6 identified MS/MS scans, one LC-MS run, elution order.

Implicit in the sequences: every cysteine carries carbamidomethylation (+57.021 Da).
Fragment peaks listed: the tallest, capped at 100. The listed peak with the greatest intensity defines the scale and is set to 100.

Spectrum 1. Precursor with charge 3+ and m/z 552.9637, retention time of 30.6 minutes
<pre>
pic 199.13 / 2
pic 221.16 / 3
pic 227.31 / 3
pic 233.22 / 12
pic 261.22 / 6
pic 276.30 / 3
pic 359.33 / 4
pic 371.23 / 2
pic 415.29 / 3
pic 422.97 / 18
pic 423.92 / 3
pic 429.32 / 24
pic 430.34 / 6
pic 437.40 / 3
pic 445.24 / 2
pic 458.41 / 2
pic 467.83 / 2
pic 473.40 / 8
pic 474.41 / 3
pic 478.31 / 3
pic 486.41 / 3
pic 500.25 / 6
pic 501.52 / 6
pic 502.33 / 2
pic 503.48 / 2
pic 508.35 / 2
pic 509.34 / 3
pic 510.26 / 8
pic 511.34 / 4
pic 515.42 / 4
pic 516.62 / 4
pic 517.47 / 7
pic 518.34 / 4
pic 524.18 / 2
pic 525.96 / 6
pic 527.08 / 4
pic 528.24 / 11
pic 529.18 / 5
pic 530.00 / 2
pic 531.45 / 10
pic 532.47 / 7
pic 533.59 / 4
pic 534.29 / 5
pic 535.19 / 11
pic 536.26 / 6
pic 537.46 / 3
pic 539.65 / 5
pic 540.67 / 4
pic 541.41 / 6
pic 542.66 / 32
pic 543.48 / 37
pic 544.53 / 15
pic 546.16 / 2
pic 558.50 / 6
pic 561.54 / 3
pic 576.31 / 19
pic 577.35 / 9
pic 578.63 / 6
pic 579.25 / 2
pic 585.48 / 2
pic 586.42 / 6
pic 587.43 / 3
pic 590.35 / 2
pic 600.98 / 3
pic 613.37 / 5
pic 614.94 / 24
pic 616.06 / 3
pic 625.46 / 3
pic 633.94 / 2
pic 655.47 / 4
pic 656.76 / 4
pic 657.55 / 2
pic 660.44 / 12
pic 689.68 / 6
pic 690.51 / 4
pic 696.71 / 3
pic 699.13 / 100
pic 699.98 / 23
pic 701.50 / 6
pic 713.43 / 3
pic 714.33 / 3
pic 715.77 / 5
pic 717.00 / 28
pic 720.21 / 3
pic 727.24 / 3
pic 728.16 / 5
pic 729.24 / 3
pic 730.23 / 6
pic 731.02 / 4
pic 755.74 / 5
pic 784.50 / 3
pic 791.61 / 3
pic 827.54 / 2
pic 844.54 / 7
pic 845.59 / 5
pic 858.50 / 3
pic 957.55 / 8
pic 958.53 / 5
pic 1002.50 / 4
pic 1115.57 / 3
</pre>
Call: FIFQHAEELLPGGAK
Est. probability: 0.99
Calculated mass: 1655.8671 Da; Matched intensity: 30%; Species: Leishmania infantum
Labelled peaks: a2 233.22; b2 261.22; y5 429.32; y5 isotope 430.34; y6 542.66; b10 2+ 614.94; y13 2+ 699.13; y8 784.50; b8 1002.50; b9 1115.57

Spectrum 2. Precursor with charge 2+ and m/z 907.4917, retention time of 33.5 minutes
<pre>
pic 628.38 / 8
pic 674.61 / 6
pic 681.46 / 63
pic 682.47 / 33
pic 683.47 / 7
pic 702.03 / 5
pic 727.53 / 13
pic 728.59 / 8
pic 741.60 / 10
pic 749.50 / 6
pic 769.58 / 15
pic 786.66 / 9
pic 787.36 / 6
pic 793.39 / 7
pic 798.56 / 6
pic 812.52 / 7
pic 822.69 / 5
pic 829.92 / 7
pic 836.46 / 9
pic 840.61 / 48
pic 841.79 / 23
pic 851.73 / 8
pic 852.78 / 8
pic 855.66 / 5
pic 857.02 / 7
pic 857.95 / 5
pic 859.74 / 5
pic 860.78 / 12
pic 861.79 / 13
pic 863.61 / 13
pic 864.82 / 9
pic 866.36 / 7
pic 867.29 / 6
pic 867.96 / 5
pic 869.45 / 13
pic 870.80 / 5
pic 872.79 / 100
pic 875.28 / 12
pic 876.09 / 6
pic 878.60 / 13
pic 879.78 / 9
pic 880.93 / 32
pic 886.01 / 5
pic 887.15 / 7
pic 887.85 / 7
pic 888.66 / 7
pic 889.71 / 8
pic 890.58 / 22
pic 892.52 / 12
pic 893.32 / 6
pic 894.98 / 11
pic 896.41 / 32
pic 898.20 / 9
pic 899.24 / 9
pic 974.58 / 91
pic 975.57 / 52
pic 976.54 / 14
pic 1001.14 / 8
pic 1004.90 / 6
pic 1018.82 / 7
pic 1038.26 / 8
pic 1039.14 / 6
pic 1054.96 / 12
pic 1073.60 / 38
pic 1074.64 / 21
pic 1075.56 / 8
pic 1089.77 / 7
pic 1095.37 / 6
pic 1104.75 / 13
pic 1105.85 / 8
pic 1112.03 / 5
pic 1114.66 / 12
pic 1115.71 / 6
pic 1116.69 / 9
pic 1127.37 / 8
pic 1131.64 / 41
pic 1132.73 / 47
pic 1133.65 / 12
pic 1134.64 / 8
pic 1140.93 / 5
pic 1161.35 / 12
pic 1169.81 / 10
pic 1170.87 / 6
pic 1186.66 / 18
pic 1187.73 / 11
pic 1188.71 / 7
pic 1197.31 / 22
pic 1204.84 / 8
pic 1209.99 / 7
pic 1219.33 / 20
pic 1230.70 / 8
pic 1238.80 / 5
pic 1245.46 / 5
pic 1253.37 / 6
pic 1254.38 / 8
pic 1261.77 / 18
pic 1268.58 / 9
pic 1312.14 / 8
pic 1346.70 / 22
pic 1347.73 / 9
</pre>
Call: IGALLCIVPQDTISADK
Est. probability: 0.90
Calculated mass: 1812.9655 Da; Matched intensity: 26%; Species: Leishmania infantum
Labelled peaks: b6 628.38; b7 741.60; y7 749.50; a8 812.52; b8 840.61; b8 isotope 841.79; y9 974.58; y9 isotope 975.57; y10 1073.60; y10 isotope 1074.64; y11 1186.66; y11 isotope 1187.73; y12 1346.70; y12 isotope 1347.73

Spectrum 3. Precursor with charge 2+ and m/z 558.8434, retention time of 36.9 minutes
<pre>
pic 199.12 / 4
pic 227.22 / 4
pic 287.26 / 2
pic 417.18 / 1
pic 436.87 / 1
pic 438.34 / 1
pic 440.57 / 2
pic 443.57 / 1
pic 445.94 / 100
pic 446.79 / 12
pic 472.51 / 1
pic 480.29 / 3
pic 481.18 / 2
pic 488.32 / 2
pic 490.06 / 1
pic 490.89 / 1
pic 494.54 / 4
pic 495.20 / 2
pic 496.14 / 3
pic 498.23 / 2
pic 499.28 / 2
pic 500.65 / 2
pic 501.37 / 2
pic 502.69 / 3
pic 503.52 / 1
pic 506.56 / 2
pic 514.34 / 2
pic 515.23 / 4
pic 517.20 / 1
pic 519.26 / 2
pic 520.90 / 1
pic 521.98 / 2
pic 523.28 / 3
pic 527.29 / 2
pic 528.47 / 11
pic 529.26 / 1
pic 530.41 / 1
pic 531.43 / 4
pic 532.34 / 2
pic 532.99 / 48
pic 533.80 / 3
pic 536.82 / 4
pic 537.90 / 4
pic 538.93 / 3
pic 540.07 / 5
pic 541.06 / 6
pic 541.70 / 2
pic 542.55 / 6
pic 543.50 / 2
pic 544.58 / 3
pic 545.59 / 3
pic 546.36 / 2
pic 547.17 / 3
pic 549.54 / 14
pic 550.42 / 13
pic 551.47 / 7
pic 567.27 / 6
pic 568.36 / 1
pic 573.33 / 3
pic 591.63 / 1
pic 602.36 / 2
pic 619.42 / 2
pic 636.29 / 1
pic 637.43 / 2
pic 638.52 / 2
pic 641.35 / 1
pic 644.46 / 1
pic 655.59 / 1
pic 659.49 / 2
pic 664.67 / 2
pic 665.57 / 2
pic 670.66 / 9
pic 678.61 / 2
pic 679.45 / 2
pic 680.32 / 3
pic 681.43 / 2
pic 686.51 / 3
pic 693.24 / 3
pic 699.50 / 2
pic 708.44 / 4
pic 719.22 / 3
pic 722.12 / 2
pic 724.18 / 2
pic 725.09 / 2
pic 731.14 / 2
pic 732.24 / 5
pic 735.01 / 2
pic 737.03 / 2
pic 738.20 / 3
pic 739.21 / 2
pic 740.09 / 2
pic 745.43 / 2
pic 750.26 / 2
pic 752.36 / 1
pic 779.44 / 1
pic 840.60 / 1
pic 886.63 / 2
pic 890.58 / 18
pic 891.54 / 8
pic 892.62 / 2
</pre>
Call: LLPLLSFTGR
Est. probability: 0.95
Calculated mass: 1115.6703 Da; Matched intensity: 33%; Species: Leishmania infantum
Labelled peaks: a2 199.12; b2 227.22; y8 2+ 445.94; y4 480.29; y5 567.27; y5 isotope 568.36; b6 637.43; y6 680.32; y8 890.58; y8 isotope 891.54

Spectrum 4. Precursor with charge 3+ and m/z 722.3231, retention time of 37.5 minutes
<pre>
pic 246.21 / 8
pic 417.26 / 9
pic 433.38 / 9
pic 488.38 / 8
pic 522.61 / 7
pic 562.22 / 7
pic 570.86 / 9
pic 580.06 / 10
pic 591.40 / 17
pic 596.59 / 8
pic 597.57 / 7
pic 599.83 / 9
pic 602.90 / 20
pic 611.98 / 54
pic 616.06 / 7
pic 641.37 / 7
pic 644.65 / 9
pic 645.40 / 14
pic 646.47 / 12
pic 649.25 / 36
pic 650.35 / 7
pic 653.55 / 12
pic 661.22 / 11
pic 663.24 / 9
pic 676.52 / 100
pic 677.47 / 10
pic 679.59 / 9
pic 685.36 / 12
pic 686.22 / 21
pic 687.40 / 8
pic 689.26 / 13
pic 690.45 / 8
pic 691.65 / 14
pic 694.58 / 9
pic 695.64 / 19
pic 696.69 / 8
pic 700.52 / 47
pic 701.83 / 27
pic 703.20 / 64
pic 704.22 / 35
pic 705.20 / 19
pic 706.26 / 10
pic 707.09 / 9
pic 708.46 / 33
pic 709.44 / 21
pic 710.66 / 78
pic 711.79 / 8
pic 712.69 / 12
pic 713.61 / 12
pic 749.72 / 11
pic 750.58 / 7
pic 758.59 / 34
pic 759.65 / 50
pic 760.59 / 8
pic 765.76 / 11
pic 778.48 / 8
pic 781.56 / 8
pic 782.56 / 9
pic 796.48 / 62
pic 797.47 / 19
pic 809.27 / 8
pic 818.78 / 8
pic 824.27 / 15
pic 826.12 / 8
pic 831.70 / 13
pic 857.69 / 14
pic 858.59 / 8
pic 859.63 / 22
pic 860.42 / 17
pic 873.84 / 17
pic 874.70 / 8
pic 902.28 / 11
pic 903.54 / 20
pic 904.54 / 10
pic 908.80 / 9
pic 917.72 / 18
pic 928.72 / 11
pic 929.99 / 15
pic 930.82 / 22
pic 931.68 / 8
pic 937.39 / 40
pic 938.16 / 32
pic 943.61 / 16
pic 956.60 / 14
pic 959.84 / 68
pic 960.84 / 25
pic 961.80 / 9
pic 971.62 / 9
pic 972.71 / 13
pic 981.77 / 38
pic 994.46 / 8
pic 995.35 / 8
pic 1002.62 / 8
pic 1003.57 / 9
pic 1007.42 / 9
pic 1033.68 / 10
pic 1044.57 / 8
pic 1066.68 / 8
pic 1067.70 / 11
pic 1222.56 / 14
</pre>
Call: CIGVEDDAFNTFFSETGAGK
Est. probability: 0.99
Calculated mass: 2163.9419 Da; Matched intensity: 28%
Labelled peaks: a2 246.21; y5 433.38; y10 2+ 522.61; y6 562.22; y11 2+ 580.06; b11 2+ 611.98; y7 649.25; y7 isotope 650.35; y12 2+ 653.55; b12-H2O 2+ 676.52; b12 2+ 685.36; b13 2+ 758.59; y8-H2O 778.48; y8 796.48; y8 isotope 797.47; b16 2+ or y17 2+ 917.72; y9 943.61; b18 2+ 981.77; b9 1007.42; y10 1044.57; b11 1222.56

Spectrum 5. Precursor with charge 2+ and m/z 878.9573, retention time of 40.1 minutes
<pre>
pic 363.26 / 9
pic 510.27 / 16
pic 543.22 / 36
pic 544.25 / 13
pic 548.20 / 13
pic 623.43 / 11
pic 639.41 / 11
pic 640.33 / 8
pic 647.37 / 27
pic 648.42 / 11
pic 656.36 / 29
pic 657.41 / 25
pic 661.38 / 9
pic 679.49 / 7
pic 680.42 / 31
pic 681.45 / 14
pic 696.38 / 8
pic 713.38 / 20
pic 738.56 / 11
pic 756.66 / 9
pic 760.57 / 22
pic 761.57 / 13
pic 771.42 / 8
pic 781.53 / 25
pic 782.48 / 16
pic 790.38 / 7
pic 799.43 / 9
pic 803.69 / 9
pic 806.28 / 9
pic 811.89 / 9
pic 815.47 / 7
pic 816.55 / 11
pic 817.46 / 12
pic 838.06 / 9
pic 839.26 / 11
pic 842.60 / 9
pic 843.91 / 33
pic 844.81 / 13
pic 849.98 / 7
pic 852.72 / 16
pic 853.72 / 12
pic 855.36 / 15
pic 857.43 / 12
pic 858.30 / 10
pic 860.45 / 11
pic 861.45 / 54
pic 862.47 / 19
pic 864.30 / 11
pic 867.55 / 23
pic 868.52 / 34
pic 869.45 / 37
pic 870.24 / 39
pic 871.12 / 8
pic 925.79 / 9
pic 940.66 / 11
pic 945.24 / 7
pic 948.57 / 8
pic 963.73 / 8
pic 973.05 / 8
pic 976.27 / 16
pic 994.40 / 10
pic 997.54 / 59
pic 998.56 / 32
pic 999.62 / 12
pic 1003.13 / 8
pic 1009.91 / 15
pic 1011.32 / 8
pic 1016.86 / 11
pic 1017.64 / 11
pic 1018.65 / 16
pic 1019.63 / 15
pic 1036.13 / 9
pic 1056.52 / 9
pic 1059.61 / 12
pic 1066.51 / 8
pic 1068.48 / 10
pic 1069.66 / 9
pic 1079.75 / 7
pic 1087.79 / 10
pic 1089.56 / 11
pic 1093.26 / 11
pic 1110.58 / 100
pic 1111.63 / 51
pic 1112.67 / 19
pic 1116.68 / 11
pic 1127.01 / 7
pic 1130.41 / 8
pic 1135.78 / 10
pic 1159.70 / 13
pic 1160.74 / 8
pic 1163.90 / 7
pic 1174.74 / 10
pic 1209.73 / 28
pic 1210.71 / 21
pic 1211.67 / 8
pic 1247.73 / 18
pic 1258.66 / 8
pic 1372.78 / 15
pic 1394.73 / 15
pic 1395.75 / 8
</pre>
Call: LGVDYVIESTGLFTDK
Est. probability: 0.99
Calculated mass: 1755.8931 Da; Matched intensity: 42%
Labelled peaks: y3 363.26; y4 510.27; b5 548.20; y5 623.43; b6 647.37; b6 isotope 648.42; y6 680.42; y6 isotope 681.45; b7 760.57; b7 isotope 761.57; y7 781.53; y7 isotope 782.48; y8 868.52; precursor-H2O 2+ 870.24; a9 948.57; y9 997.54; y9 isotope 998.56; b10-H2O 1059.61; y10 1110.58; y10 isotope 1111.63; b11-H2O 1116.68; y11 1209.73; y11 isotope 1210.71; b12 1247.73; y12 1372.78; b13 1394.73; b13 isotope 1395.75

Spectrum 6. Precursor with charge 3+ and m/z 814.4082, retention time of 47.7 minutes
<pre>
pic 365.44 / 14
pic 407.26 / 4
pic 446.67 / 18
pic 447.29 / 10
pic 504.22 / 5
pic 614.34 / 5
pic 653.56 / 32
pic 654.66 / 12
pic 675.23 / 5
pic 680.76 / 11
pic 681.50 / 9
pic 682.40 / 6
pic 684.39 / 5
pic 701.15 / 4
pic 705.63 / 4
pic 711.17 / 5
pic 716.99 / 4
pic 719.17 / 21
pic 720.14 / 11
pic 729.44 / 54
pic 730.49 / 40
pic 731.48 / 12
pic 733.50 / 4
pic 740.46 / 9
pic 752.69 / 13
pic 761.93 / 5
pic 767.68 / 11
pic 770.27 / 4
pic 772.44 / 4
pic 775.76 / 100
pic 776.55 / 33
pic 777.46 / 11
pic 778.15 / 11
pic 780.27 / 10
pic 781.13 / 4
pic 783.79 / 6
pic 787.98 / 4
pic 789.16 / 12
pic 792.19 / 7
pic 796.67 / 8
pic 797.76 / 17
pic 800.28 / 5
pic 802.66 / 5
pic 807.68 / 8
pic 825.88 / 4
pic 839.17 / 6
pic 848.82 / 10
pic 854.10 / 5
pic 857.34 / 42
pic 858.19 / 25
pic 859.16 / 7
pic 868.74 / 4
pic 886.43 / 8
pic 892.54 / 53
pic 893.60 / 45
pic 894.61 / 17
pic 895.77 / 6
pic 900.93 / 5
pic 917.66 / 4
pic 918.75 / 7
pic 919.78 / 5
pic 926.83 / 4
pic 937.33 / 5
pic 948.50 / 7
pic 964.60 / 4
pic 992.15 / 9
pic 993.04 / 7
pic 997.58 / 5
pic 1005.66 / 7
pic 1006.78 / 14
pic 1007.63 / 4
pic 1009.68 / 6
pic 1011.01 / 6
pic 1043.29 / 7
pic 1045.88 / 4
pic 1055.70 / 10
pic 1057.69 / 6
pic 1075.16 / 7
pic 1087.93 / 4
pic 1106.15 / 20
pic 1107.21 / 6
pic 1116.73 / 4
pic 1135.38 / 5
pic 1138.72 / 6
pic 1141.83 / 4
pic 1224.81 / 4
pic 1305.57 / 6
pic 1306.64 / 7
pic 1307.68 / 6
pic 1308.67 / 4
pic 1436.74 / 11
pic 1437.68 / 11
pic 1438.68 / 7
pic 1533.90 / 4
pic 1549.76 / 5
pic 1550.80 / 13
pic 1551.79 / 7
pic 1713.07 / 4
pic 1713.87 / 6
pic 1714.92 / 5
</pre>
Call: TSTAVFENILNDMIYPSDVVGR
Est. probability: 0.90
Calculated mass: 2440.1944 Da; Matched intensity: 37%; Species: Leishmania infantum
Labelled peaks: y7 2+ 365.44; y8 2+ 446.67; y6-H2O 614.34; b12 2+ 653.56; b13 2+ 719.17; y7 729.44; b14 2+ 775.76; y14 2+ 796.67; b15 2+ 857.34; y8 892.54; y9 1005.66; b18 2+ 1006.78; b12 1305.57; b13 1436.74; b13 isotope 1437.68; b14 1549.76

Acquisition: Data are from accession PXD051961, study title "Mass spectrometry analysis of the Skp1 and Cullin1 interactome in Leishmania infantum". Species sampled: Leishmania infantum. Affinity purification–mass spectrometry was used to define the interactomes of the Cullin-1-RING ligase components SKP1 and CUL1 in Leishmania infantum promastigotes. Lines expressing endogenously tagged 3xmyc-mCherry::SKP1 or 3xmyc-mCherry::CUL1 (three replicates each) were immunoprecipitated with anti-myc beads and compared to the untagged parental Cas9 T7 line (two replicates) as a negative control. Sample details: material: promastigote cells; genotype: parental Cas9 T7 (untagged control); treatment: anti-myc pull-down, no bait (control); extract: anti-myc immunoprecipitate, on-bead tryptic digest. The proteins underwent trypsin digestion. Recorded with CID fragmentation (instrument: LTQ Orbitrap Velos). Expect fragment mass errors of up to 0.5 m/z.